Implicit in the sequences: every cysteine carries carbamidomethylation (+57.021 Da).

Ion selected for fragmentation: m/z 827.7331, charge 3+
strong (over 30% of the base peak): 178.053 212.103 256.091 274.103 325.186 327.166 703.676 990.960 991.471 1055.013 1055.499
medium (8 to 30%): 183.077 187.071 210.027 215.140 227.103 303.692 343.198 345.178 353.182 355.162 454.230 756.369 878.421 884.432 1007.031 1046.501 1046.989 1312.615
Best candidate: ADSVPNLEIETGEIEGAGHASATGR (confidence 90%)
Chemical formula: C102H165N31O41
Precursor mass error: -0.2 ppm
Explained intensity: 40%
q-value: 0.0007
Protein match: Fe-S cluster assembly protein SufD (RAM_14385, A0A9R0NVL4)
Measured neutral mass: 2480.177 Da
Fragment matches:
b2: 187.071
b3-H2O: 256.091
b3: 274.103
internal-PNL: 325.186
b4-H2O: 355.162
internal-PNLE: 454.230
y8: 756.369
y10: 884.432
y21-NH3++: 1046.501
y21++: 1055.013
y14: 1312.615

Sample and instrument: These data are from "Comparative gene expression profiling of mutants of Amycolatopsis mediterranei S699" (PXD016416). Material from Amycolatopsis mediterranei S699 was analysed. Peptides were produced with trypsin as the protease. Analysis was carried out on Q Exactive.